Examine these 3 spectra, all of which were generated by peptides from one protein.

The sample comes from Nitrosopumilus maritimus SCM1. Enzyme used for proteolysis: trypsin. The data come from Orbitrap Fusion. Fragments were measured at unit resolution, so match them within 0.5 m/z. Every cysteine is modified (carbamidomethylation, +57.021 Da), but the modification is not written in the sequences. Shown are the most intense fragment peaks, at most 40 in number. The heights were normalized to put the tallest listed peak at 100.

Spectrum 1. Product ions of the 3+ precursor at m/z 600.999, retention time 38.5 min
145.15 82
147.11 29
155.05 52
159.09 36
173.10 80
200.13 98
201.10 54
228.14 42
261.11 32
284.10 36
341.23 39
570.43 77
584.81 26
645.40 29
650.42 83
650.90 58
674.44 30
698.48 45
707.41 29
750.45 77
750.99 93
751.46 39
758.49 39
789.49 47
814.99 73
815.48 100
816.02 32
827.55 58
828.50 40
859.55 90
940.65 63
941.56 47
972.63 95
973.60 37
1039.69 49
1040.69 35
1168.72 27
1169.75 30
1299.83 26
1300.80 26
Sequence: ATESIMEVLEKPNVLK [near certain]
Peak identities:
145.15 82 a(2)
147.11 29 y(1)
155.05 52 ?
159.09 36 ?
173.10 80 b(2)
200.13 98 ?
201.10 54 ?
228.14 42 ?
261.11 32 ?
284.10 36 ?
341.23 39 ?
570.43 77 y(5)
584.81 26 y(10)^2
645.40 29 ?
650.42 83 y(11)^2
650.90 58 ?
674.44 30 ?
698.48 45 y(6)
707.41 29 y(12)^2
750.45 77 y(13)^2
750.99 93 ?
751.46 39 ?
758.49 39 ?
789.49 47 ?
814.99 73 y(14)^2
815.48 100 ?
816.02 32 ?
827.55 58 y(7)
828.50 40 ?
859.55 90 ?
940.65 63 y(8)
941.56 47 y(8) isotope
972.63 95 ?
973.60 37 ?
1039.69 49 y(9)
1040.69 35 y(9) isotope
1168.72 27 y(10)
1169.75 30 ?
1299.83 26 y(11)
1300.80 26 y(11) isotope

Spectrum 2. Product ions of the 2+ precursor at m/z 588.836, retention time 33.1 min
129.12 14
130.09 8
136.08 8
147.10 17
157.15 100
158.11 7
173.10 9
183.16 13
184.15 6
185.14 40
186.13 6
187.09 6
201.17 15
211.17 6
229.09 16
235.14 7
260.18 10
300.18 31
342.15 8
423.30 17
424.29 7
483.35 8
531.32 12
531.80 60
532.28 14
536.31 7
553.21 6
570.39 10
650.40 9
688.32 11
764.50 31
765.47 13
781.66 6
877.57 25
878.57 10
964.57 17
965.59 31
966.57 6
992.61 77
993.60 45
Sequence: ALDLNNLYIK [near certain]
Peak identities:
129.12 14 y(1)-H2O
130.09 8 ?
136.08 8 Imm-Y
147.10 17 y(1)
157.15 100 a(2)
158.11 7 ?
173.10 9 ?
183.16 13 ?
184.15 6 ?
185.14 40 b(2)
186.13 6 ?
187.09 6 ?
201.17 15 ?
211.17 6 ?
229.09 16 ?
235.14 7 ?
260.18 10 y(2)
300.18 31 b(3)
342.15 8 ?
423.30 17 y(3)
424.29 7 ?
483.35 8 ?
531.32 12 ?
531.80 60 ?
532.28 14 ?
536.31 7 y(4)
553.21 6 y(9)^2
570.39 10 ?
650.40 9 y(5)
688.32 11 ?
764.50 31 y(6)
765.47 13 y(6) isotope
781.66 6 ?
877.57 25 y(7)
878.57 10 y(7) isotope
964.57 17 ?
965.59 31 ?
966.57 6 ?
992.61 77 y(8)
993.60 45 y(8) isotope

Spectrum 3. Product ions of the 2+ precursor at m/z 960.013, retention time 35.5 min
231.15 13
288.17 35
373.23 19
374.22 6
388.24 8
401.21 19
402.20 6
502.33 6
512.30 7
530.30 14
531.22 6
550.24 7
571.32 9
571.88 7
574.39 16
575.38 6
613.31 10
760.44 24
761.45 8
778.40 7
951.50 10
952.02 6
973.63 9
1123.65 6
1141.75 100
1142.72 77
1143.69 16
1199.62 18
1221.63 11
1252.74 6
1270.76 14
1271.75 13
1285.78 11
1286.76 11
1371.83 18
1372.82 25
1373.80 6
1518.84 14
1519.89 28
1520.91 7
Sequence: TEGIFTEPAGGVSVSVLQK [near certain]
Peak identities:
231.15 13 b(2)
288.17 35 b(3)
373.23 19 a(4)
374.22 6 ?
388.24 8 y(3)
401.21 19 b(4)
402.20 6 b(4) isotope
502.33 6 ?
512.30 7 ?
530.30 14 b(5)-H2O
531.22 6 b(5)-H2O isotope
550.24 7 ?
571.32 9 y(12)^2
571.88 7 ?
574.39 16 y(5)
575.38 6 y(5) isotope
613.31 10 ?
760.44 24 b(7)-H2O or y(7)
761.45 8 ?
778.40 7 b(7)
951.50 10 ?
952.02 6 ?
973.63 9 y(10)
1123.65 6 y(12)-H2O
1141.75 100 y(12)
1142.72 77 y(12) isotope
1143.69 16 ?
1199.62 18 ?
1221.63 11 ?
1252.74 6 y(13)-H2O
1270.76 14 y(13)
1271.75 13 y(13) isotope
1285.78 11 ?
1286.76 11 ?
1371.83 18 y(14)
1372.82 25 ?
1373.80 6 ?
1518.84 14 y(15)
1519.89 28 ?
1520.91 7 ?

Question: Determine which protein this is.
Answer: Threonine synthase (Nmar_1549, A9A4Z1).

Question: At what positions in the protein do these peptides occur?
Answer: ALDLNNLYIK (85-94), TEGIFTEPAGGVSVSVLQK (336-354), ATESIMEVLEKPNVLK (378-393).

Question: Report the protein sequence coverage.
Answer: The coverage comes to 45 of 404 residues, or 11%.